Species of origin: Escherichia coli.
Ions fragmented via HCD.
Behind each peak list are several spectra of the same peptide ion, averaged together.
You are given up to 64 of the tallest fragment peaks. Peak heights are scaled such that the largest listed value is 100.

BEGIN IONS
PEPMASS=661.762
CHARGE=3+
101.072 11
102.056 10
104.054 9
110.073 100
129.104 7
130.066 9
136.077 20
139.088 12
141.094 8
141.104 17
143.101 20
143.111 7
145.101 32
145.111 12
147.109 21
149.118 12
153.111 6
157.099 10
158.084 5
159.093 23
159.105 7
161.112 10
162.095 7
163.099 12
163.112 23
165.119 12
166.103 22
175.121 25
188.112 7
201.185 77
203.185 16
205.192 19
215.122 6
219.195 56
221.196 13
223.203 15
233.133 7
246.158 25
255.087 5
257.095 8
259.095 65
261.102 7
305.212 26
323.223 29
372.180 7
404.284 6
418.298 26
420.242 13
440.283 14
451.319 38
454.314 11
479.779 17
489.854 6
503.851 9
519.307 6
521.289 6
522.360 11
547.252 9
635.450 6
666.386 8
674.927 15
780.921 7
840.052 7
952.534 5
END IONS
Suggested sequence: [iTRAQ8plex]-LK[iTRAQ8plex]GVLNDLAK[iTRAQ8plex] (0.90)
Monoisotopic mass: 1982.2656 Da | Explained intensity: 13% | Cleavages seen: 6 of 9 | Taxon: Escherichia coli | Stretches of unproven order: K2-G3, L5-D7
Peaks accounted for: 451.32 -> y1; 522.36 -> y2; 635.45 -> y3; 418.30 -> b1; 454.31 -> b3^2; 503.85 -> b4^2; 674.93 -> b7^2; 305.21 -> intact tag